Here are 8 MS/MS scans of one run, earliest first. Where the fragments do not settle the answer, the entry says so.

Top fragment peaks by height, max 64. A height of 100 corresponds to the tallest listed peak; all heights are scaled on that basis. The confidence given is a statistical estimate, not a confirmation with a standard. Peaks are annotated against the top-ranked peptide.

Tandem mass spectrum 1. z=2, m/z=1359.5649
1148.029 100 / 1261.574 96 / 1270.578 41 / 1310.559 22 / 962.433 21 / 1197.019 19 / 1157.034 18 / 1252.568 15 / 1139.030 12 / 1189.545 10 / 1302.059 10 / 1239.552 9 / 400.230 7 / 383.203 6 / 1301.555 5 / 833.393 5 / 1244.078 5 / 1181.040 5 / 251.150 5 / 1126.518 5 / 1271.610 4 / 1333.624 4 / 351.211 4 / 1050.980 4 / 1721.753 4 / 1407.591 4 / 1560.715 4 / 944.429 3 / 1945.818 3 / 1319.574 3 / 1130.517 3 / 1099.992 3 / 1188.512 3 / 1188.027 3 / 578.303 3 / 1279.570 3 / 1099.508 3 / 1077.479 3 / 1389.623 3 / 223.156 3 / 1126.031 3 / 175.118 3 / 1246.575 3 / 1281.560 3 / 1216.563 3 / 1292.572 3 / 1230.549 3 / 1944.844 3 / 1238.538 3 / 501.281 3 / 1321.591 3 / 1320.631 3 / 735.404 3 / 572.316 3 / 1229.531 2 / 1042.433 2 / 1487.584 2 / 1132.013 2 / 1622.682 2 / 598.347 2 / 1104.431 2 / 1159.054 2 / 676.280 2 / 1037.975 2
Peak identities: 175.118 [y1 +R] | 400.230 [y3 +PQ] | 501.281 [y4 +T] | 572.316 [y5 +A] | 833.393 [y7 +C[+57.0215]T] | 962.433 [y8 +E] | 1407.591 [y12] | 1622.682 [y14 +TN] | 1721.753 [y15 +V] | 1197.019 [y21(2+)] | 676.280 [b6] | 383.203 [y3-17] | 944.429 [y8-18] | 1944.844 [y18-98] | 1050.980 [y19-98(2+)] | 1148.029 [y21-98(2+)] | 1188.027 [y21-18(2+)] | 1188.512 [y21-17(2+)] | 1238.538 [y22-98(2+)] | 578.303 [b6-98] | 1310.559 [p-98(2+)] | 351.211 [internal PPR]
Ranked matches:
* SGT[+79.9663]PPRPGS[+79.9663]VTNMQADEC[+57.0215]TATPQR (0.75)
* S[+79.9663]GTPPRPGS[+79.9663]VTNMQADEC[+57.0215]TATPQR (0.20)
These differ only in where the modification sits.
Source protein: Serine/arginine repetitive matrix protein 2 (Srrm2, Q8BTI8) | Residues: 821-844

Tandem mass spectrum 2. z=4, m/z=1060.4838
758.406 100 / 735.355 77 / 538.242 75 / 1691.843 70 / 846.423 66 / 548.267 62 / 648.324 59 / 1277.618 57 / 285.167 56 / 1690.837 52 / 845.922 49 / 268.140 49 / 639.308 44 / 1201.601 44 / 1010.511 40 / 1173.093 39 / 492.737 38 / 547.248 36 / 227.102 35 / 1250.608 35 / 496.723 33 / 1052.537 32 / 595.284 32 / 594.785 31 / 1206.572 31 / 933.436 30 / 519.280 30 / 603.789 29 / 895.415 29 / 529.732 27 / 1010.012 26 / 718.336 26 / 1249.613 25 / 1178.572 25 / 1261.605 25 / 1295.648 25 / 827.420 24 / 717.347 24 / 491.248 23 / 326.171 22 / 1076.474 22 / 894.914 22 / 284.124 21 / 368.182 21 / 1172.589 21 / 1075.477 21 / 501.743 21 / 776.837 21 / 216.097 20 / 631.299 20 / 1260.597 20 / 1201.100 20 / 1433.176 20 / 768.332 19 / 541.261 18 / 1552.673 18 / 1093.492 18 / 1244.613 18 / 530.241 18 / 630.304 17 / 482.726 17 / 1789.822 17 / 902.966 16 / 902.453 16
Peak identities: 491.248 [y4] | 548.267 [y5 +G] | 758.406 [y7 +PL] | 894.914 [y15(2+)] | 285.167 [b2 +QR] | 519.280 [b4 +PH] | 648.324 [b5 +E] | 735.355 [b6 +S] | 368.182 [b6(2+)] | 496.723 [b8(2+) +PC[+57.0215]] | 1093.492 [b9 +T] | 547.248 [b9(2+)] | 1206.572 [b10 +L] | 603.789 [b10(2+)] | 1277.618 [b11 +A] | 639.308 [b11(2+)] | 1552.673 [b13 +C[+57.0215]D] | 776.837 [b13(2+)] | 827.420 [y8-98] | 1052.537 [y10-98] | 1690.837 [y15-98] | 845.922 [y15-98(2+)] | 1010.012 [y18-98(2+)] | 1172.589 [y21-98(2+)] | 1201.100 [y22-98(2+)] | 1244.613 [y23-98(2+)] | 268.140 [b2-17] | 631.299 [b5-17] | 717.347 [b6-18] | 718.336 [b6-17] | 1075.477 [b9-18] | 538.242 [b9-18(2+)] | 594.785 [b10-18(2+)] | 1178.572 [a10] | 1249.613 [a11] | 216.097 [internal SQ] | 227.102 [internal PE] | 284.124 [internal GPE] | 326.171 [internal PEV] | 541.261 [internal PEVSQ] | 595.284 [b10-18(2+) 13C] | 846.423 [y15-98(2+) 13C] | 895.415 [y15(2+) 13C] | 1010.511 [y18-98(2+) 13C] | 1076.474 [b9-18 13C] | 1173.093 [y21-98(2+) 13C] | 1201.601 [y22-98(2+) 13C] | 1250.608 [a11 13C] | 1691.843 [y15-98 13C]
Ranked matches:
* QRPHESPC[+57.0215]TLAC[+57.0215]DTSGPEVSQIPC[+57.0215]RPQPQS[+79.9663]PLGSQEK (0.99)
Calculated mass: 4237.8980 Da | Source protein: BTB/POZ domain-containing protein 8 (Btbd8, D3YUB6) | Residues: 964-1000

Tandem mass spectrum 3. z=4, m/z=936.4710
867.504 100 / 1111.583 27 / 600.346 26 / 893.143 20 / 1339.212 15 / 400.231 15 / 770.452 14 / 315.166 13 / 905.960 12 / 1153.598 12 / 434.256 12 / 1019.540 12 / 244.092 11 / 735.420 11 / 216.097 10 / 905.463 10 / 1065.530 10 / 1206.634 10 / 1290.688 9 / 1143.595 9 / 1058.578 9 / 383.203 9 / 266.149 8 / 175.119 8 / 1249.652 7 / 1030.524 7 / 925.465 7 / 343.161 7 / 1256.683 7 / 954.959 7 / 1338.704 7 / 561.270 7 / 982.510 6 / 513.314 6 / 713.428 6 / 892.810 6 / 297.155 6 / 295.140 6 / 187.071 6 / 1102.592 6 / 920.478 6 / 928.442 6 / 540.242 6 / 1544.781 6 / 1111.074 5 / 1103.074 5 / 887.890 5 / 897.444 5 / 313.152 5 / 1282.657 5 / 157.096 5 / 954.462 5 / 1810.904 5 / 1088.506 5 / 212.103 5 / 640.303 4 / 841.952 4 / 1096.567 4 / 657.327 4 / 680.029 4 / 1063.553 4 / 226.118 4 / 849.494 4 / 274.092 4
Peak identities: 175.119 [y1 +R] | 400.231 [y3 +PQ] | 513.314 [y4 +L] | 600.346 [y5 +S] | 713.428 [y6 +I] | 770.452 [y7 +G] | 867.504 [y8 +P] | 434.256 [y8(2+)] | 1096.567 [y10 +ND] | 1153.598 [y11 +G] | 1058.578 [y20(2+)] | 925.465 [y26(3+)] | 187.071 [b2 +GE] | 244.092 [b3 +G] | 343.161 [b4 +V] | 383.203 [y3-17] | 849.494 [y8-18] | 1338.704 [y26-98(2+)] | 540.242 [b6-18] | 216.097 [a3] | 315.166 [a4] | 157.096 [internal GV] | 212.103 [internal GPG] | 226.118 [internal PQ] | 266.149 [internal PPA] | 313.152 [internal GPGT] | 1339.212 [y26-98(2+) 13C]
Ranked matches:
* GEGVSQVGPGTPPAPES[+79.9663]PRKPISGVQGNDPGISLPQR (0.65)
* GEGVSQVGPGT[+79.9663]PPAPESPRKPISGVQGNDPGISLPQR (0.20)
These differ only in where the modification sits.
Source protein: 182 kDa tankyrase-1-binding protein (Tnks1bp1, P58871) | Residues: 523-559

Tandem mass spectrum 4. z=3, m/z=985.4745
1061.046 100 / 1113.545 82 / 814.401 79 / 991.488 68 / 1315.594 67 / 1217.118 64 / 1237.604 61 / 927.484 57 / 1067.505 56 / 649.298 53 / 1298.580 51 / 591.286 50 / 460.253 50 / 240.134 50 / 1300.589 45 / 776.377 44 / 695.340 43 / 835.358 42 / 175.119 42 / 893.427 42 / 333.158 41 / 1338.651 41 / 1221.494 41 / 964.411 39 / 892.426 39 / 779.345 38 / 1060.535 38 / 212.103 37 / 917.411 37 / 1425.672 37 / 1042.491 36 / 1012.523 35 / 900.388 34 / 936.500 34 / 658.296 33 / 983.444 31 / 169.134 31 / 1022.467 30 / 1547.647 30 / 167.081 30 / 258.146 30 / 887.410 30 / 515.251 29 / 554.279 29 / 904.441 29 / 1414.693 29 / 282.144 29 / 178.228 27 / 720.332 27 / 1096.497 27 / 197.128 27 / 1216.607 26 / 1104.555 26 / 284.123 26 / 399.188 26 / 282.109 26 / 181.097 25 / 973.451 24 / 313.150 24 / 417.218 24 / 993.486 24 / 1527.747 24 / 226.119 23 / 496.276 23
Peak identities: 776.377 [y6] | 904.441 [y7 +Q] | 1067.505 [y8 +Y] | 1237.604 [y10 +GL] | 1338.651 [y11 +T] | 1425.672 [y12 +S] | 333.158 [b3 +QGF] | 917.411 [b8] | 1113.545 [b10 +PV] | 1315.594 [b12 +SD] | 658.296 [b12(2+)] | 258.146 [y2-18] | 515.251 [y4-18] | 887.410 [y7-17] | 900.388 [b8-17] | 1096.497 [b10-17] | 1298.580 [b12-17] | 649.298 [b12-18(2+)] | 399.188 [internal PVSD]
Ranked matches:
* QGFPDRESPVSDLTSTGLYQDKQEEK (0.90)
Calculated mass: 2953.3941 Da | Source protein: Microtubule-associated protein 1B (Map1b, P14873) | Residues: 1431-1456
Further peaks fit a co-eluting peptide: HVNGQDQIVPGLYAC[+57.0215]GEAAC[+57.0215]ASVHGANR [z=3] - 175.119 [y1] | 417.218 [y4] | 554.279 [y5] | 779.345 [b7] | 892.426 [b8] | 1042.491 [y10]

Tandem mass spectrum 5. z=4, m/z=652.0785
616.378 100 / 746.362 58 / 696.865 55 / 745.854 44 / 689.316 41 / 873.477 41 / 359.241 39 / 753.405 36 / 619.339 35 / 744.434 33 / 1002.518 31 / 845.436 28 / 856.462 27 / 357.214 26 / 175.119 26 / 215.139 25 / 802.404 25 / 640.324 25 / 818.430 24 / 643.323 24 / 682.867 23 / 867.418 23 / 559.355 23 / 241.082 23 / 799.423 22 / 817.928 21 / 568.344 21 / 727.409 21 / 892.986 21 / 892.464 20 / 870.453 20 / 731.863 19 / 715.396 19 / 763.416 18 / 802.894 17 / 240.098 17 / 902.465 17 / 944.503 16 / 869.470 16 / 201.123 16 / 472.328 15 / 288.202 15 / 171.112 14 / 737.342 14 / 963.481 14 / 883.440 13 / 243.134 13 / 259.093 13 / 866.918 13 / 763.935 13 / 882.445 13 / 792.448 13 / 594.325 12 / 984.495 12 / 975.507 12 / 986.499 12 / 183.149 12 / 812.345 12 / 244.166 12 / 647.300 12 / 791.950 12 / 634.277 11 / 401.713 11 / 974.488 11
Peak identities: 175.119 [y1 +R] | 288.202 [y2 +L] | 359.241 [y3 +A] | 472.328 [y4 +I] | 559.355 [y5 +S] | 616.378 [y6 +G] | 744.434 [y7 +Q] | 873.477 [y8 +E] | 1002.518 [y9 +E] | 357.214 [b3 +KLD] | 689.316 [b12(2+)] | 745.854 [b13(2+) +L] | 802.404 [b14(2+) +L] | 866.918 [b15(2+) +E] | 727.409 [y7-17] | 856.462 [y8-17] | 640.324 [b12-98(2+)] | 696.865 [b13-98(2+)] | 737.342 [b13-17(2+)] | 753.405 [b14-98(2+)] | 817.928 [b15-98(2+)] | 882.445 [b16-98(2+)] | 201.123 [internal SI] | 215.139 [internal LE-28] | 241.082 [internal EE-18] | 243.134 [internal LE] | 259.093 [internal EE] | 746.362 [b13(2+) 13C] | 818.430 [b15-98(2+) 13C] | 867.418 [b15(2+) 13C]
Ranked matches:
* KLDPAQS[+79.9663]ASRENLLEEQGSIALR (0.80)
* KLDPAQSAS[+79.9663]RENLLEEQGSIALR (0.15)
These differ only in where the modification sits.
Source protein: Spectrin alpha chain, non-erythrocytic 1 (Sptan1, P16546) | Residues: 1023-1045

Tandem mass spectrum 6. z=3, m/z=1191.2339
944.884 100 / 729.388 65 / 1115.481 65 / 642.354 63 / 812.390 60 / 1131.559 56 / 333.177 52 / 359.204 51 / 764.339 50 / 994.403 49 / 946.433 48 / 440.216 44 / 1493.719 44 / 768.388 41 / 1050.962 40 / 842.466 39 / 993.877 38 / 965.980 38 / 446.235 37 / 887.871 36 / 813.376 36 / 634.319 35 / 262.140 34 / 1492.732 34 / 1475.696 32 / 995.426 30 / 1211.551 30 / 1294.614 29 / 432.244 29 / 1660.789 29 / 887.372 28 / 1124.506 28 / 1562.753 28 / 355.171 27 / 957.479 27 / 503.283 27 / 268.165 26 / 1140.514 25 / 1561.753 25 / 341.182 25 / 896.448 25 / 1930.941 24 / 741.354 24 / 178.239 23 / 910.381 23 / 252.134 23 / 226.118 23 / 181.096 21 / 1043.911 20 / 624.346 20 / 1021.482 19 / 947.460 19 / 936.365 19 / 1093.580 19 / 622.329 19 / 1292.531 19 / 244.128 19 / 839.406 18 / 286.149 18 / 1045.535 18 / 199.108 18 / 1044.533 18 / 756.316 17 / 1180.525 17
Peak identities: 359.204 [y3 +PSR] | 446.235 [y4 +S] | 642.354 [y6 +PV] | 729.388 [y7 +S] | 842.466 [y8 +I] | 1044.533 [y10 +SD] | 1131.559 [y11 +S] | 1294.614 [y12 +Y] | 1492.732 [y14 +PT] | 624.346 [y6-18] | 1475.696 [y14-17] | 1561.753 [y15-18] | 1562.753 [y15-17] | 1660.789 [y16-18] | 1930.941 [y19-17] | 965.980 [y19-17(2+)] | 268.165 [internal PGL] | 440.216 [internal PVQD] | 1045.535 [y10 13C]
Ranked matches:
* SS[+79.9663]PGLYTAPVQDSLQPTAVSPTYSSDISPVSPSR (0.35)
* SSPGLYT[+79.9663]APVQDSLQPTAVSPTYSSDISPVSPSR (0.20)
* S[+79.9663]SPGLYTAPVQDSLQPTAVSPTYSSDISPVSPSR (0.20)
* SSPGLY[+79.9663]TAPVQDSLQPTAVSPTYSSDISPVSPSR (0.05)
These differ only in where the modification sits.
Source protein: Synaptopodin (Synpo, Q8CC35) | Residues: 863-896

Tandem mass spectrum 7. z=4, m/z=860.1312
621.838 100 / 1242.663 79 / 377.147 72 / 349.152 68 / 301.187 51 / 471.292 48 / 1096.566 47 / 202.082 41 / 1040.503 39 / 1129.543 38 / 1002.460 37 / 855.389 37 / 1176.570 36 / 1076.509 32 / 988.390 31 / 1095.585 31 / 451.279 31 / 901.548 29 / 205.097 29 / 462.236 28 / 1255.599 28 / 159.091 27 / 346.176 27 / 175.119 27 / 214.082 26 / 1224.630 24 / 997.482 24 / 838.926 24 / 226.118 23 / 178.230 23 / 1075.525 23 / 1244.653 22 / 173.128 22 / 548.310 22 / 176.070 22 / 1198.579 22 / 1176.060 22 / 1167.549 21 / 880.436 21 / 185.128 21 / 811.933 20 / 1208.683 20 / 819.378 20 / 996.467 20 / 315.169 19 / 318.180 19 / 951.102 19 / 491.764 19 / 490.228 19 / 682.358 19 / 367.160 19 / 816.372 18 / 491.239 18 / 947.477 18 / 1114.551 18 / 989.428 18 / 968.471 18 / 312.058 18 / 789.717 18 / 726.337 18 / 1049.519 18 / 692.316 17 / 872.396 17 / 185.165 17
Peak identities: 901.548 [y7] | 451.279 [y7(2+)] | 301.187 [y7(3+)] | 1242.663 [y10 +PED] | 621.838 [y10(2+)] | 819.378 [y13(2+) +S[+79.9663]LD] | 726.337 [y17(3+)] | 312.058 [b3 +S[+79.9663]GS] | 838.926 [y14-98(2+)] | 1075.525 [y18-98(2+)] | 1176.060 [y20-98(2+)] | 214.082 [b3-98] | 377.147 [b4-98] | 490.228 [b5-98] | 159.091 [Imm-W] | 1176.570 [y20-98(2+) 13C]
Ranked matches:
* S[+79.9663]GSYLNSSINSAWSEHS[+79.9663]LDPEDIRDELKK (0.35)
* SGS[+79.9663]YLNSSINSAWSEHS[+79.9663]LDPEDIRDELKK (0.30)
* S[+79.9663]GSYLNSSINSAWS[+79.9663]EHSLDPEDIRDELKK (0.10)
* SGS[+79.9663]YLNSSINSAWS[+79.9663]EHSLDPEDIRDELKK (0.10)
These differ only in where the modification sits.
Source protein: Metabotropic glycine receptor (Gpr158, Q8C419) | Residues: 692-720

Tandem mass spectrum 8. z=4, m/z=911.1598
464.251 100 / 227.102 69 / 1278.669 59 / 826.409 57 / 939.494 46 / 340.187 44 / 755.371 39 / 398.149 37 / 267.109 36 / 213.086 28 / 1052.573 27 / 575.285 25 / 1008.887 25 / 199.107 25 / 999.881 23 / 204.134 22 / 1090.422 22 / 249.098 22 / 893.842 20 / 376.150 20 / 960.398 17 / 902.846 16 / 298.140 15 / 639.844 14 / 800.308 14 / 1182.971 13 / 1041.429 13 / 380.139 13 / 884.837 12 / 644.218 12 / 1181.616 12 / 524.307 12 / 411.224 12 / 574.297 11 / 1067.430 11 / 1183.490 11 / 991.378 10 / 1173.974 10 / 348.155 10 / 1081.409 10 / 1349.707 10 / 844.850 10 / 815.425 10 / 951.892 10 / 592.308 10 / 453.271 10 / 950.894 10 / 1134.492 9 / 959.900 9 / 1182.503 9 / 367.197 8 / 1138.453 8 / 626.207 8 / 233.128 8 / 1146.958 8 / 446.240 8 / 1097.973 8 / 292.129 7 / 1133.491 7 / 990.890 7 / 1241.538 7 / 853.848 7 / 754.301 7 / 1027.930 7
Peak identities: 204.134 [y2 +GK] | 367.197 [y3 +Y] | 464.251 [y4 +P] | 592.308 [y5 +Q] | 755.371 [y6 +Y] | 826.409 [y7 +A] | 939.494 [y8 +I] | 1052.573 [y9 +I] | 1181.616 [y10 +E] | 1278.669 [y11 +P] | 639.844 [y11(2+)] | 1349.707 [y12 +A] | 267.109 [b2 +EH] | 398.149 [b3 +M] | 644.218 [b5 +MD] | 800.308 [b7 +GV] | 902.846 [b15(2+)] | 1008.887 [b17(2+) +PD] | 1090.422 [b18(2+) +Y] | 1146.958 [b19(2+) +I] | 446.240 [y4-18] | 575.285 [y5-17] | 249.098 [b2-18] | 380.139 [b3-18] | 626.207 [b5-18] | 1241.538 [b11-18] | 853.848 [b15-98(2+)] | 893.842 [b15-18(2+)] | 959.900 [b17-98(2+)] | 999.881 [b17-18(2+)] | 1041.429 [b18-98(2+)] | 1081.409 [b18-18(2+)] | 1097.973 [b19-98(2+)] | 1138.453 [b19-17(2+)] | 1133.491 [b20-98(2+)] | 1173.974 [b20-17(2+)] | 199.107 [internal PE-28] | 213.086 [internal PD] | 227.102 [internal PE] | 292.129 [internal YQ] | 298.140 [internal APE] | 340.187 [internal PEI] | 376.150 [internal PDY] | 411.224 [internal IAPE] | 453.271 [internal PEII] | 524.307 [internal PEIIA] | 960.398 [b17-98(2+) 13C]
Ranked matches:
* EHMMDGVTTRTFC[+57.0215]GT[+79.9663]PDYIAPEIIAYQPYGK (0.30)
* EHMMDGVT[+79.9663]TRTFC[+57.0215]GTPDYIAPEIIAYQPYGK (0.20)
* EHMMDGVTT[+79.9663]RTFC[+57.0215]GTPDYIAPEIIAYQPYGK (0.20)
* EHMMDGVTTRT[+79.9663]FC[+57.0215]GTPDYIAPEIIAYQPYGK (0.20)
These differ only in where the modification sits.
Source protein: Protein kinase C alpha type (Prkca, P20444) | Residues: 487-517

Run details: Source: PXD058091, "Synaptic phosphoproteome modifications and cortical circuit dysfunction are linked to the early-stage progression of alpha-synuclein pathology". The sample is from Mus musculus. The sample: strain: C57; material: sensorimotor cortex homogenate; treatment: alpha-synuclein preformed fibrils; time: 3 months post-injection; extract: phosphopeptide enrichment (PolyMAC). Proteins were digested with trypsin. Spectra were recorded on Orbitrap Fusion Lumos using HCD fragmentation.